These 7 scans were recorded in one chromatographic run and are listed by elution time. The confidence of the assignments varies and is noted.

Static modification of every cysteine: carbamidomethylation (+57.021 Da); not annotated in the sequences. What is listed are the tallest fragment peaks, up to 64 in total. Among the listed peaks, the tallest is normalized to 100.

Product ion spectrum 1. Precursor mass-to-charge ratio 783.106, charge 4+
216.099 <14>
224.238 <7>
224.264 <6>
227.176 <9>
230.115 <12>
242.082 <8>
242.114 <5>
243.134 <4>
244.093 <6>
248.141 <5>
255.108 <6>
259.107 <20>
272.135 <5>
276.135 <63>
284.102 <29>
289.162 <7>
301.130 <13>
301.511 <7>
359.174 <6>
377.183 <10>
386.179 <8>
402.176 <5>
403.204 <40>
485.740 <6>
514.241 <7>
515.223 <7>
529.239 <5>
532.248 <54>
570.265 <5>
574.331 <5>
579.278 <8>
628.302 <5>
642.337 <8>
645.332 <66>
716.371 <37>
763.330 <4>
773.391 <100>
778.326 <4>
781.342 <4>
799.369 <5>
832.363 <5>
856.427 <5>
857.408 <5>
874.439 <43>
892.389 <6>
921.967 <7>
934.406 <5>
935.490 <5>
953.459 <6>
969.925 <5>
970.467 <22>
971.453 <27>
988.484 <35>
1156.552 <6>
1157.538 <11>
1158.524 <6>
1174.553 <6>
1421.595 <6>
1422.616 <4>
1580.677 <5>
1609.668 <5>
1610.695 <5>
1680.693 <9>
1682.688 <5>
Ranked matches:
- FQTSANESFYHIDSEAGAWNTGAIENNR 0.45
- FQTSANESFYHIDSEAGAWNTGALENNR 0.45
Leucine and isoleucine cannot be told apart here.
Ions assigned for the first candidate:
216.099 <14> "internal NT"
224.238 <7> "?"
224.264 <6> "?"
227.176 <9> "?"
230.115 <12> "internal QT"
242.082 <8> "?"
242.114 <5> "?"
243.134 <4> "internal IE"
244.093 <6> "internal NE"
248.141 <5> "a2"
255.108 <6> "?"
259.107 <20> "b2-NH3"
272.135 <5> "y2-NH3"
276.135 <63> "b2"
284.102 <29> "?"
289.162 <7> "y2"
301.130 <13> "internal YH"
301.511 <7> "?"
359.174 <6> "b3-H2O"
377.183 <10> "b3"
386.179 <8> "y3-NH3"
402.176 <5> "internal WNT"
403.204 <40> "y3"
485.740 <6> "y9-H2O²⁺"
514.241 <7> "y4-H2O"
515.223 <7> "y4-NH3"
529.239 <5> "internal YHID"
532.248 <54> "y4"
570.265 <5> "?"
574.331 <5> "?"
579.278 <8> "y10-NH3²⁺"
628.302 <5> "y5-NH3"
642.337 <8> "?"
645.332 <66> "y5"
716.371 <37> "y6"
763.330 <4> "?"
773.391 <100> "y7"
778.326 <4> "?"
781.342 <4> "?"
799.369 <5> "?"
832.363 <5> "?"
856.427 <5> "y8-H2O"
857.408 <5> "y8-NH3"
874.439 <43> "y8"
892.389 <6> "?"
921.967 <7> "?"
934.406 <5> "?"
935.490 <5> "?"
953.459 <6> "?"
969.925 <5> "?"
970.467 <22> "y9-H2O"
971.453 <27> "y9-NH3"
988.484 <35> "y9"
1156.552 <6> "y10-H2O"
1157.538 <11> "y10-NH3"
1158.524 <6> "?"
1174.553 <6> "y10"
1421.595 <6> "?"
1422.616 <4> "?"
1580.677 <5> "?"
1609.668 <5> "?"
1610.695 <5> "b14-NH3"
1680.693 <9> "?"
1682.688 <5> "?"

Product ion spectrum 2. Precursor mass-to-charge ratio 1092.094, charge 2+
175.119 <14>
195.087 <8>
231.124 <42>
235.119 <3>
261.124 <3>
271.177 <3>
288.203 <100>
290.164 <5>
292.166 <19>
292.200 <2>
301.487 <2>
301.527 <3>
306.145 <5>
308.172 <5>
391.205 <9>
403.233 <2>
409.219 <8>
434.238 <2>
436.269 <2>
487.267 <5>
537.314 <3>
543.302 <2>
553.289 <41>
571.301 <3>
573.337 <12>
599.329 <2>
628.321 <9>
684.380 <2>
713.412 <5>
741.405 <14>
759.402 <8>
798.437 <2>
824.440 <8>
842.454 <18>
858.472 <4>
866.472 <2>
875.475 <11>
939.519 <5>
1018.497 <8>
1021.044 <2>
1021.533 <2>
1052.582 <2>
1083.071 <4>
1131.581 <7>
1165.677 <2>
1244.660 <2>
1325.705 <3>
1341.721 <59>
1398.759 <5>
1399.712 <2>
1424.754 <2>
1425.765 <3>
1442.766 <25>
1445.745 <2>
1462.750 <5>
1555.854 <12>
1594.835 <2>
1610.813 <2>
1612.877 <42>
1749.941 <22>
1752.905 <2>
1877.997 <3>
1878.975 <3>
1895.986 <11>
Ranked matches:
- AAYKHGLTPILCVGEGLDIR 0.99
PTMs: only the fixed ones; Formula: C97H159N27O28S; Monoisotopic mass: 2182.1569 Da; Backbone bonds with an ion: 16 of 19; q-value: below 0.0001
Ions assigned:
175.119 <14> "y1"
195.087 <8> "internal HG"
231.124 <42> "?"
235.119 <3> "?"
261.124 <3> "?"
271.177 <3> "y2-NH3"
288.203 <100> "y2"
290.164 <5> "?"
292.166 <19> "internal YK"
292.200 <2> "?"
301.487 <2> "?"
301.527 <3> "?"
306.145 <5> "b3"
308.172 <5> "internal HGL"
391.205 <9> "?"
403.233 <2> "y3"
409.219 <8> "internal HGLT"
434.238 <2> "b4"
436.269 <2> "internal KHGL"
487.267 <5> "?"
537.314 <3> "?"
543.302 <2> "a5"
553.289 <41> "b5-H2O"
571.301 <3> "b5"
573.337 <12> "y5"
599.329 <2> "?"
628.321 <9> "b6"
684.380 <2> "?"
713.412 <5> "a7"
741.405 <14> "b7"
759.402 <8> "y7"
798.437 <2> "y15-NH3²⁺"
824.440 <8> "b8-H2O"
842.454 <18> "b8"
858.472 <4> "y8"
866.472 <2> "y16-H2O²⁺"
875.475 <11> "y16²⁺"
939.519 <5> "b9"
1018.497 <8> "y9"
1021.044 <2> "y18²⁺"
1021.533 <2> "?"
1052.582 <2> "b10"
1083.071 <4> "prec-H2O²⁺"
1131.581 <7> "y10"
1165.677 <2> "b11"
1244.660 <2> "y11"
1325.705 <3> "b12"
1341.721 <59> "y12"
1398.759 <5> "?"
1399.712 <2> "?"
1424.754 <2> "b13"
1425.765 <3> "b13+i"
1442.766 <25> "y13"
1445.745 <2> "?"
1462.750 <5> "?"
1555.854 <12> "y14"
1594.835 <2> "?"
1610.813 <2> "b15"
1612.877 <42> "y15"
1749.941 <22> "y16"
1752.905 <2> "?"
1877.997 <3> "?"
1878.975 <3> "?"
1895.986 <11> "b18"

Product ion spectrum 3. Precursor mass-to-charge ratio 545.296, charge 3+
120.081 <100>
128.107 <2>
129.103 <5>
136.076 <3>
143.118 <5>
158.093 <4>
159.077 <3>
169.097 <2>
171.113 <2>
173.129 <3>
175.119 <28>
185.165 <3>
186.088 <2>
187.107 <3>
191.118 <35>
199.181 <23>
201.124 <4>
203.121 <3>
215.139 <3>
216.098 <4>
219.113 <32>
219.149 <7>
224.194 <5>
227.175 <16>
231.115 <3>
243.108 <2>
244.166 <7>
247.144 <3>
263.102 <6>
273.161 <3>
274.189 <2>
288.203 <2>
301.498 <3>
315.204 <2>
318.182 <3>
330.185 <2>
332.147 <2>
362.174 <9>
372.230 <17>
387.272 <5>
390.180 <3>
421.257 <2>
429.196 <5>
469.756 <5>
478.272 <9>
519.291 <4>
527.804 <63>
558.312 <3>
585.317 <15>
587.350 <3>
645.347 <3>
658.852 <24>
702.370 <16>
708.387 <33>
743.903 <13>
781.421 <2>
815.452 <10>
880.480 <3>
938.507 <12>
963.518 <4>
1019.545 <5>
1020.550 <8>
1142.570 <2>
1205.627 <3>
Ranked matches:
- FAVFDVPDRAELVR 0.99
PTMs: none; Formula: C75H116N20O21; Monoisotopic mass: 1632.8624 Da; Backbone bonds with an ion: 11 of 13; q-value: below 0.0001
Ions assigned:
120.081 <100> "imm(F)"
128.107 <2> "?"
129.103 <5> "?"
136.076 <3> "?"
143.118 <5> "internal AV-CO"
158.093 <4> "y1-NH3"
159.077 <3> "?"
169.097 <2> "?"
171.113 <2> "internal AV"
173.129 <3> "?"
175.119 <28> "y1"
185.165 <3> "?"
186.088 <2> "?"
187.107 <3> "?"
191.118 <35> "a2"
199.181 <23> "?"
201.124 <4> "?"
203.121 <3> "?"
215.139 <3> "?"
216.098 <4> "?"
219.113 <32> "b2"
219.149 <7> "internal VF-CO"
224.194 <5> "?"
227.175 <16> "?"
231.115 <3> "?"
243.108 <2> "?"
244.166 <7> "?"
247.144 <3> "internal VF"
263.102 <6> "internal FD"
273.161 <3> "?"
274.189 <2> "y2"
288.203 <2> "?"
301.498 <3> "?"
315.204 <2> "?"
318.182 <3> "b3"
330.185 <2> "?"
332.147 <2> "?"
362.174 <9> "internal VFD"
372.230 <17> "y6²⁺"
387.272 <5> "y3"
390.180 <3> "?"
421.257 <2> "?"
429.196 <5> "?"
469.756 <5> "y8-NH3²⁺"
478.272 <9> "y8²⁺"
519.291 <4> "y9-NH3²⁺"
527.804 <63> "y9²⁺"
558.312 <3> "?"
585.317 <15> "y10²⁺"
587.350 <3> "y5"
645.347 <3> "?"
658.852 <24> "y11²⁺"
702.370 <16> "?"
708.387 <33> "y12²⁺"
743.903 <13> "y13²⁺"
781.421 <2> "?"
815.452 <10> "?"
880.480 <3> "?"
938.507 <12> "y8-NH3"
963.518 <4> "?"
1019.545 <5> "?"
1020.550 <8> "?"
1142.570 <2> "?"
1205.627 <3> "?"

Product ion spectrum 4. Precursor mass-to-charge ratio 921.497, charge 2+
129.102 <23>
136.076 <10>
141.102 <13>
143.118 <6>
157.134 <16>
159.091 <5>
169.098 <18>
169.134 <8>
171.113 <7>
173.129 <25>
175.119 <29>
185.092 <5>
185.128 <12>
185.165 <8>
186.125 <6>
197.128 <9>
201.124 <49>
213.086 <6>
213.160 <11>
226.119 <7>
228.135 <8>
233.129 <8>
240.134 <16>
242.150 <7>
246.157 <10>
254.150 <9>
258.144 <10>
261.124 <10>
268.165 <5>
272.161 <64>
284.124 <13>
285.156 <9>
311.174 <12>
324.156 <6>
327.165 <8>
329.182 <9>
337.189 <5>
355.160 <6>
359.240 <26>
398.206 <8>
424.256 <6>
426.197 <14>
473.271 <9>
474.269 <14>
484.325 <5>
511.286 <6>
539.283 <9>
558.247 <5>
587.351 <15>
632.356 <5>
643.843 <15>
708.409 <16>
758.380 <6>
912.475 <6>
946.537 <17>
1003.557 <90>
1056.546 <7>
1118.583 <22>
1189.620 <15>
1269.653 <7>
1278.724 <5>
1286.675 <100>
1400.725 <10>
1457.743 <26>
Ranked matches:
- SLAIGNPADGPYVLDIAR 0.99
PTMs: none; Formula: C82H132N22O26; Monoisotopic mass: 1840.9683 Da; Backbone bonds with an ion: 14 of 17; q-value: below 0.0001
Ions assigned:
129.102 <23> "?"
136.076 <10> "imm(Y)"
141.102 <13> "internal PA-CO"
143.118 <6> "internal IG-CO"
157.134 <16> "internal LA-CO"
159.091 <5> "?"
169.098 <18> "internal PA"
169.134 <8> "?"
171.113 <7> "internal IG"
173.129 <25> "a2"
175.119 <29> "y1"
185.092 <5> "?"
185.128 <12> "internal LA"
185.165 <8> "internal VL-CO"
186.125 <6> "?"
197.128 <9> "?"
201.124 <49> "b2"
213.086 <6> "?"
213.160 <11> "internal VL"
226.119 <7> "?"
228.135 <8> "?"
233.129 <8> "internal PY-CO"
240.134 <16> "?"
242.150 <7> "internal AIG"
246.157 <10> "y2"
254.150 <9> "b3-H2O"
258.144 <10> "?"
261.124 <10> "internal PY"
268.165 <5> "?"
272.161 <64> "b3"
284.124 <13> "internal PAD"
285.156 <9> "internal IGN"
311.174 <12> "?"
324.156 <6> "?"
327.165 <8> "?"
329.182 <9> "?"
337.189 <5> "?"
355.160 <6> "?"
359.240 <26> "y3"
398.206 <8> "?"
424.256 <6> "b5-H2O"
426.197 <14> "?"
473.271 <9> "?"
474.269 <14> "y4"
484.325 <5> "?"
511.286 <6> "?"
539.283 <9> "b6-NH3"
558.247 <5> "?"
587.351 <15> "y5"
632.356 <5> "?"
643.843 <15> "y12²⁺"
708.409 <16> "?"
758.380 <6> "?"
912.475 <6> "?"
946.537 <17> "y8"
1003.557 <90> "y9"
1056.546 <7> "?"
1118.583 <22> "y10"
1189.620 <15> "y11"
1269.653 <7> "y12-NH3"
1278.724 <5> "?"
1286.675 <100> "y12"
1400.725 <10> "y13"
1457.743 <26> "y14"

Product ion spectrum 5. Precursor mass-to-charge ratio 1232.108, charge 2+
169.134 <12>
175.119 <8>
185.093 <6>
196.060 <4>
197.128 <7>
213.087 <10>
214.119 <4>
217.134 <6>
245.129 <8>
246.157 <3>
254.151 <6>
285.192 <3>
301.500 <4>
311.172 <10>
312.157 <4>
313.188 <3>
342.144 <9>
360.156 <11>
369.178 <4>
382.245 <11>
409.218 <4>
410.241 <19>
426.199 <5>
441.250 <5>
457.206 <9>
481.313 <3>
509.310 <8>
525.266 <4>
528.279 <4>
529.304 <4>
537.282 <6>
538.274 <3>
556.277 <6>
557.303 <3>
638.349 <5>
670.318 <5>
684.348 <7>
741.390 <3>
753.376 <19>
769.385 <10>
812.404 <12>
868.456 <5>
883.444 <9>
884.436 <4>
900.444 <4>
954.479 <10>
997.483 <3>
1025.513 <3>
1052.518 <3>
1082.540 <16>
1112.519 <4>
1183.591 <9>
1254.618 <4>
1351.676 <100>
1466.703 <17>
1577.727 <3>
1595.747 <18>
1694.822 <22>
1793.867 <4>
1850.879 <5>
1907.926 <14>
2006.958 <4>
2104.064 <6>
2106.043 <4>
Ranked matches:
- DPFPVGGVVEDPATGAAAGAFGAYAR 0.99
PTMs: none; Formula: C111H163N29O35; Monoisotopic mass: 2462.1866 Da; Backbone bonds with an ion: 22 of 25; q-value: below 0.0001
Ions assigned:
169.134 <12> "internal PV-CO"
175.119 <8> "y1"
185.093 <6> "a2"
196.060 <4> "?"
197.128 <7> "internal PV"
213.087 <10> "b2"
214.119 <4> "internal VGG"
217.134 <6> "internal PF-CO"
245.129 <8> "internal PF"
246.157 <3> "y2"
254.151 <6> "internal PVG"
285.192 <3> "?"
301.500 <4> "?"
311.172 <10> "internal PVGG"
312.157 <4> "?"
313.188 <3> "internal VGGV"
342.144 <9> "b3-H2O"
360.156 <11> "b3"
369.178 <4> "?"
382.245 <11> "?"
409.218 <4> "y3"
410.241 <19> "internal PVGGV"
426.199 <5> "?"
441.250 <5> "internal PFPV"
457.206 <9> "b4"
481.313 <3> "?"
509.310 <8> "internal PVGGVV"
525.266 <4> "?"
528.279 <4> "a5"
529.304 <4> "?"
537.282 <6> "y5"
538.274 <3> "b5-H2O"
556.277 <6> "b5"
557.303 <3> "?"
638.349 <5> "?"
670.318 <5> "b7"
684.348 <7> "y6"
741.390 <3> "a8"
753.376 <19> "?"
769.385 <10> "b8"
812.404 <12> "y8"
868.456 <5> "b9"
883.444 <9> "y9"
884.436 <4> "?"
900.444 <4> "?"
954.479 <10> "y10"
997.483 <3> "b10"
1025.513 <3> "y11"
1052.518 <3> "y23²⁺"
1082.540 <16> "y12"
1112.519 <4> "b11"
1183.591 <9> "y13"
1254.618 <4> "y14"
1351.676 <100> "y15"
1466.703 <17> "y16"
1577.727 <3> "y17-H2O"
1595.747 <18> "y17"
1694.822 <22> "y18"
1793.867 <4> "y19"
1850.879 <5> "y20"
1907.926 <14> "y21"
2006.958 <4> "y22"
2104.064 <6> "y23"
2106.043 <4> "?"

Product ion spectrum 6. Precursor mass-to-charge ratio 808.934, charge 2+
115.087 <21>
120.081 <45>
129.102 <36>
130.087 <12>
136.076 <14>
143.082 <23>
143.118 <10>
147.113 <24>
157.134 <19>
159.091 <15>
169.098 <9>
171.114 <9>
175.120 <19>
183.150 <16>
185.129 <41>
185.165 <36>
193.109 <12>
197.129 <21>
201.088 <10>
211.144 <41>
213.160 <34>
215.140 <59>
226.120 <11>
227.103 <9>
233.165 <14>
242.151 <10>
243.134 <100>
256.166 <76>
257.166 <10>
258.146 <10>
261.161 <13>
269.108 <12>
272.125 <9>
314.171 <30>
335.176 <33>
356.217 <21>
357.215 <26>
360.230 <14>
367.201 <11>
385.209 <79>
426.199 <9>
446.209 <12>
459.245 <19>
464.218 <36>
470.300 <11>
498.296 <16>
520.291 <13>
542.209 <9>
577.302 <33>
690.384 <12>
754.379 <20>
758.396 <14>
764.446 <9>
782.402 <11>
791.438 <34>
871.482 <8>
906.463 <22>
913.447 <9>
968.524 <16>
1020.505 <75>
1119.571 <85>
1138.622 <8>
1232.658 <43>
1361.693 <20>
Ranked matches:
- AALEIVNDTLLEGMK 0.99
PTMs: none; Formula: C70H121N17O24S; Monoisotopic mass: 1615.8491 Da; Backbone bonds with an ion: 12 of 14; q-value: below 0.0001
Ions assigned:
115.087 <21> "a2"
120.081 <45> "?"
129.102 <36> "y1-H2O"
130.087 <12> "y1-NH3"
136.076 <14> "?"
143.082 <23> "b2"
143.118 <10> "?"
147.113 <24> "y1"
157.134 <19> "internal AL-CO"
159.091 <15> "?"
169.098 <9> "?"
171.114 <9> "?"
175.120 <19> "?"
183.150 <16> "?"
185.129 <41> "internal AL"
185.165 <36> "internal IV-CO"
193.109 <12> "?"
197.129 <21> "internal TL-H2O"
201.088 <10> "?"
211.144 <41> "?"
213.160 <34> "internal IV"
215.140 <59> "internal TL"
226.120 <11> "?"
227.103 <9> "?"
233.165 <14> "?"
242.151 <10> "?"
243.134 <100> "internal LE"
256.166 <76> "b3"
257.166 <10> "?"
258.146 <10> "?"
261.161 <13> "?"
269.108 <12> "?"
272.125 <9> "?"
314.171 <30> "internal ALE"
335.176 <33> "y3"
356.217 <21> "internal LEI"
357.215 <26> "a4"
360.230 <14> "?"
367.201 <11> "b4-H2O"
385.209 <79> "b4"
426.199 <9> "?"
446.209 <12> "y4-H2O"
459.245 <19> "?"
464.218 <36> "y4"
470.300 <11> "a5"
498.296 <16> "b5"
520.291 <13> "?"
542.209 <9> "?"
577.302 <33> "y5"
690.384 <12> "y6"
754.379 <20> "?"
758.396 <14> "?"
764.446 <9> "?"
782.402 <11> "?"
791.438 <34> "y7"
871.482 <8> "?"
906.463 <22> "y8"
913.447 <9> "?"
968.524 <16> "?"
1020.505 <75> "y9"
1119.571 <85> "y10"
1138.622 <8> "?"
1232.658 <43> "y11"
1361.693 <20> "y12"

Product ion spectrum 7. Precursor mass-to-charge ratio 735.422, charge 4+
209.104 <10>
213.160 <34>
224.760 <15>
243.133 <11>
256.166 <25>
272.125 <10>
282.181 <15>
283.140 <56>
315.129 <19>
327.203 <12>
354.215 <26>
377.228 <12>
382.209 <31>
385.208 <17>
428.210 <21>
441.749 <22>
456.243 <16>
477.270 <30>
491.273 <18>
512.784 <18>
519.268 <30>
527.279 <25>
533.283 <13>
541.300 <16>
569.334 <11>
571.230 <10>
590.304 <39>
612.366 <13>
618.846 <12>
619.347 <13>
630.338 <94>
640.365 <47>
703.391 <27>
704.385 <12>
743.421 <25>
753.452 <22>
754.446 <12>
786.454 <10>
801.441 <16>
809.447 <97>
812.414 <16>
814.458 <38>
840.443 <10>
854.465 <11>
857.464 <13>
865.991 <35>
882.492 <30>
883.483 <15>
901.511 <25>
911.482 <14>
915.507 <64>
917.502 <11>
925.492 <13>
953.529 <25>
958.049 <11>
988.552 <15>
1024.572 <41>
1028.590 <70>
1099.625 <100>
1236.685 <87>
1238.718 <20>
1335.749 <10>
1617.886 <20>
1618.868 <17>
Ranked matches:
- VLGDAAIIEAALALPANVHALTALPGFGPR 0.99
PTMs: none; Formula: C135H220N36O37; Monoisotopic mass: 2937.6440 Da; Backbone bonds with an ion: 21 of 29; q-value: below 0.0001
Ions assigned:
209.104 <10> "internal HA"
213.160 <34> "b2"
224.760 <15> "?"
243.133 <11> "internal IE"
256.166 <25> "internal AAI"
272.125 <10> "internal EAA"
282.181 <15> "internal ALP"
283.140 <56> "internal PAN"
315.129 <19> "internal GDAA"
327.203 <12> "internal AALA"
354.215 <26> "?"
377.228 <12> "?"
382.209 <31> "internal PANV"
385.208 <17> "b4"
428.210 <21> "?"
441.749 <22> "?"
456.243 <16> "b5"
477.270 <30> "?"
491.273 <18> "?"
512.784 <18> "?"
519.268 <30> "internal PANVH"
527.279 <25> "b6"
533.283 <13> "y5"
541.300 <16> "?"
569.334 <11> "?"
571.230 <10> "?"
590.304 <39> "internal PANVHA"
612.366 <13> "?"
618.846 <12> "y12²⁺"
619.347 <13> "y12²⁺+i"
630.338 <94> "y6"
640.365 <47> "b7"
703.391 <27> "?"
704.385 <12> "?"
743.421 <25> "y7"
753.452 <22> "b8"
754.446 <12> "?"
786.454 <10> "?"
801.441 <16> "?"
809.447 <97> "y16²⁺"
812.414 <16> "?"
814.458 <38> "y8"
840.443 <10> "?"
854.465 <11> "?"
857.464 <13> "?"
865.991 <35> "y17²⁺"
882.492 <30> "b9"
883.483 <15> "?"
901.511 <25> "y18²⁺"
911.482 <14> "?"
915.507 <64> "y9"
917.502 <11> "?"
925.492 <13> "?"
953.529 <25> "b10"
958.049 <11> "y19²⁺"
988.552 <15> "?"
1024.572 <41> "b11"
1028.590 <70> "y10"
1099.625 <100> "y11"
1236.685 <87> "y12"
1238.718 <20> "?"
1335.749 <10> "y13"
1617.886 <20> "y16"
1618.868 <17> "?"

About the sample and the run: Species sampled: Streptomyces peucetius subsp. caesius. Digestion was done with trypsin. Tandem mass spectra were obtained on Q Exactive HF by means of HCD fragmentation.